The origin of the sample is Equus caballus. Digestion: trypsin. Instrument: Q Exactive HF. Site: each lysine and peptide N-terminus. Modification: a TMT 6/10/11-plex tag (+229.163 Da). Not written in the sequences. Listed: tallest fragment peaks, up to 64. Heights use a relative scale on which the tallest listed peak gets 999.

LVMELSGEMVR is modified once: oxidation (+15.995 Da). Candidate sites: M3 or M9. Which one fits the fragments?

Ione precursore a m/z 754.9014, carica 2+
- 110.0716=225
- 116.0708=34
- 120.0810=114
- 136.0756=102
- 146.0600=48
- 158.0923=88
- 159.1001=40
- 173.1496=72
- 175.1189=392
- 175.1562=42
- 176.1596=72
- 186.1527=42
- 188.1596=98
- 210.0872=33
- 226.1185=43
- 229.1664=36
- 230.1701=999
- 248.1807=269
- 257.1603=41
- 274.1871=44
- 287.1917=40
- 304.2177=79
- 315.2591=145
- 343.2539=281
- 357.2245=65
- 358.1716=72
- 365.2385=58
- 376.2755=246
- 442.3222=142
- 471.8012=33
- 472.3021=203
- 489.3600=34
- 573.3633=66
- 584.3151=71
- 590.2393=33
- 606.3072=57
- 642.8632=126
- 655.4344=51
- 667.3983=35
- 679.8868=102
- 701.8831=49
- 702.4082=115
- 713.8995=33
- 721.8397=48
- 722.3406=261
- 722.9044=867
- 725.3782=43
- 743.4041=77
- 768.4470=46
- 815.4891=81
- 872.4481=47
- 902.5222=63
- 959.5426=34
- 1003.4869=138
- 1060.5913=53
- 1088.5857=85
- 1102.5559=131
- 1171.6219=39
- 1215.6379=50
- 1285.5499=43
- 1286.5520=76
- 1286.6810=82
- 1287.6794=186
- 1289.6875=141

b4 at 702.4082, b5 at 815.4891 and b8 at 1088.5857 can be explained by M9 but not by M3. It sits on M9: LVMELSGEM[Oxidation]VR.

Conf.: 0.99
Annotated peaks: 175.12 is y1; 274.19 is y2; 343.25 is b1; 442.32 is b2; 573.36 is b3; 702.41 is b4; 815.49 is b5; 902.52 is b6; 959.54 is b7; 1088.59 is b8; 158.09 is y1-NH3; 257.16 is y2-NH3; 357.22 is y3-CH4SO; 743.40 is y7-CH4SO; 872.45 is y8-CH4SO; 1003.49 is y9-CH4SO; 1102.56 is y10-CH4SO; 1171.62 is b9-CH4SO; 315.26 is a1; 1060.59 is a8; 722.90 is precursor-CH4SO++; 230.17 is cleaved tag